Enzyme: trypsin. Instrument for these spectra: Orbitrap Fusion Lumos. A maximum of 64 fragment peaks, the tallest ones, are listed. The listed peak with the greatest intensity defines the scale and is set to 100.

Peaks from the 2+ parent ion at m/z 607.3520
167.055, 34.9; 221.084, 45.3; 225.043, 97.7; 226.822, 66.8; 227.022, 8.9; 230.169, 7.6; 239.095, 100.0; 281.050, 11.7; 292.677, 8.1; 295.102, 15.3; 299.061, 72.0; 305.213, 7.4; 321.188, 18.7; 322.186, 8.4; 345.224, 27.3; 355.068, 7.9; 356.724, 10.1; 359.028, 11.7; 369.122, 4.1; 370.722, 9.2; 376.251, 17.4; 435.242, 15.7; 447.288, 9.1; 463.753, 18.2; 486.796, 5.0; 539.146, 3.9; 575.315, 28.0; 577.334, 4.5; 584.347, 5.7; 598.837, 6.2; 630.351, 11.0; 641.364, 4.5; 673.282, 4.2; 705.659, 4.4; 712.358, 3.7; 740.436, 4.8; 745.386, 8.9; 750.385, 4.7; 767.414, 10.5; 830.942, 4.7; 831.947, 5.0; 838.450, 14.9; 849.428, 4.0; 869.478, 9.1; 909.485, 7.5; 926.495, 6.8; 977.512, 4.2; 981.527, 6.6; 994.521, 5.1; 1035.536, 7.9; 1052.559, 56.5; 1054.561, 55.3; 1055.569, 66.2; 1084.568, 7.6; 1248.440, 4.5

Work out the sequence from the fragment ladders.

Charge 2+ and m/z 607.3520 put the neutral mass of the precursor at 1212.689 Da.

With water plus a proton (19.018) as the starting point, the y ladder from the C-terminus reads:
y(n) 345.224: +326.206 = an open gap
y(n) 630.351: +285.127 = possibly E + R (order not shown)
y(n) 767.414: +137.063 = H
y(n) 838.450: +71.036 = A
Spacing between the final y ion and MH+: 375.25 = A with the terminal +304.21

b-ion series, N-terminus onward, starting at 1.007 (a proton):
b1 376.251: +375.244 = A with the terminal +304.21
b2 447.288: +71.037 = A
b3 584.347: +137.059 = H
b4 641.364: +57.017 = G
b5 740.436: +99.072 = V
b6 869.478: +129.042 = E
b7 926.495: +57.017 = G
Remainder from the last b ion to MH+ minus water: 269.19 = possibly L/I + R (order not shown)

That gives [TMTpro]-AAHGVEG[269.19 Da]; these steps do not settle the rest.

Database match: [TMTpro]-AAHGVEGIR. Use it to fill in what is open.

269.19: IR, 269.185 by calculation
The peptide's calculated mass is 1212.690 Da.

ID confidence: 98%
Peaks accounted for:
ion	m/z
whole tag	305.213
b(4)²⁺	321.188
y(3)	345.224
b(5)²⁺	370.722
b(1)	376.251
b(6)²⁺	435.242
b(2)	447.288
b(7)²⁺	463.753
b(3)	584.347
parent-NH3²⁺	598.837
y(6)	630.351
b(4)	641.364
b(5)	740.436
y(7)-NH3	750.385
y(7)	767.414
y(8)	838.450
b(6)	869.478
b(7)	926.495